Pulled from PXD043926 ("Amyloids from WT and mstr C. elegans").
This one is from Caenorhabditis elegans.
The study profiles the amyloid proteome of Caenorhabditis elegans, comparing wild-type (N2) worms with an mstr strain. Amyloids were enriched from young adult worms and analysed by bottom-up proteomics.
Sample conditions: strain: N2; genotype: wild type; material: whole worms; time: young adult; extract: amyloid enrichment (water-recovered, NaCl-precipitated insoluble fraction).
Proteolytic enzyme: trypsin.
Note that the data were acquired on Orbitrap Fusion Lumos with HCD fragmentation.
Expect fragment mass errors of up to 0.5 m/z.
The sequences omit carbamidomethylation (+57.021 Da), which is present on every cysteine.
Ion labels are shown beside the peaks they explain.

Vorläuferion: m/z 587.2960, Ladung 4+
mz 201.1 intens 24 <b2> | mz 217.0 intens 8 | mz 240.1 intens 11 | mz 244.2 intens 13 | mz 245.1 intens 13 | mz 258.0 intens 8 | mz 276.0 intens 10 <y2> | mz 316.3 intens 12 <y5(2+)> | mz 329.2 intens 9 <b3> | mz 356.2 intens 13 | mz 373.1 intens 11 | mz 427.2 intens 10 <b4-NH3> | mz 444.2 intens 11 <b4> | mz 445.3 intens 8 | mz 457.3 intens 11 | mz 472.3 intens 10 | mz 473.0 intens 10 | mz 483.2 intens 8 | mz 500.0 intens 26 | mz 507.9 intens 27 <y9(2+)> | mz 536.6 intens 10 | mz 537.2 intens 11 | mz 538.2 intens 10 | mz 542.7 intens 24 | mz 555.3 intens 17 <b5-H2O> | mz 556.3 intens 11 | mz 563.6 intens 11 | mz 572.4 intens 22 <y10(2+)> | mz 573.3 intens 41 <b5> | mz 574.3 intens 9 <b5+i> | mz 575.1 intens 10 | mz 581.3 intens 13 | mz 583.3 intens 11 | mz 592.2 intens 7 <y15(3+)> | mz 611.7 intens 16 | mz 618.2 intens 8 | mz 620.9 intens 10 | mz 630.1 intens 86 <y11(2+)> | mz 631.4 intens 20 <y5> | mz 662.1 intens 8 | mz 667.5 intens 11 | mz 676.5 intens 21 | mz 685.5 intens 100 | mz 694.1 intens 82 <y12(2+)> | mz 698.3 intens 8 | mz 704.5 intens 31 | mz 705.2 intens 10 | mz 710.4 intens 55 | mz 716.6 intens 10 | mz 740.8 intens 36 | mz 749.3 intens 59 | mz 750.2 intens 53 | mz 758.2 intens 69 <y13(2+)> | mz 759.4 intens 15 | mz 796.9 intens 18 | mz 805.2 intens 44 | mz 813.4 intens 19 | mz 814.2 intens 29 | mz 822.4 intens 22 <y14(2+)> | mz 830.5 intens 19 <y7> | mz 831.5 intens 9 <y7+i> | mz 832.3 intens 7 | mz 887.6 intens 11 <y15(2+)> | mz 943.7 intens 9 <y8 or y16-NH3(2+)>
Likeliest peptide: SLQDEMQQQDEAIAKLNKEK 99%
Calculated mass: 2345.1533 Da
Matched intensity: 39%
Bond coverage: 13 of 19
From protein: Myosin-4 (unc-54, P02566)
Precursor neutral mass: 2345.155 Da
Residues whose order the peaks leave open: S1-L2, A12-I13, A14-K15, L16-K18, E19-K20